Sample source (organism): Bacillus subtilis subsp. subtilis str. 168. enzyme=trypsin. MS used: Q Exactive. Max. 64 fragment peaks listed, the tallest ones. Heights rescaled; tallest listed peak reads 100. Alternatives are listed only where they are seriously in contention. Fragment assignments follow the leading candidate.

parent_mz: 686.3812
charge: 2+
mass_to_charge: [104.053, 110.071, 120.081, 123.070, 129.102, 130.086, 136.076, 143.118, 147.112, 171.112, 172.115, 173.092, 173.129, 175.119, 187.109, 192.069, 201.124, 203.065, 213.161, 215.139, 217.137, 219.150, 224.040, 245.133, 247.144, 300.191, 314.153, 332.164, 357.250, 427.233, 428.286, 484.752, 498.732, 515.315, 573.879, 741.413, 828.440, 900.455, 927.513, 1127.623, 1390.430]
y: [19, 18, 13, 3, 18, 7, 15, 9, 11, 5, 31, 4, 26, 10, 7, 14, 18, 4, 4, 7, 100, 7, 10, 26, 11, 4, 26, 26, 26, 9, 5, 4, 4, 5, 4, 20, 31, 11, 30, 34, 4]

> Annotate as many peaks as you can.
M immonium = 104.053; y1-H2O = 129.102; y1-NH3 = 130.086; y1 = 147.112; int. IS-CO = 173.129; int. VS = 187.109; int. IS = 201.124; int. IV = 213.161; a2 = 217.137; b2 = 245.133; int. SIV = 300.191; b3-H2O = 314.153; b3 = 332.164; y3 = 357.250; b4-H2O = 427.233; y4 = 428.286; y5 = 515.315; y7 = 741.413; y8 = 828.440; y9 = 927.513; y11 = 1127.623

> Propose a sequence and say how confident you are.
MISIVSPESAPIK
Confidence: 99%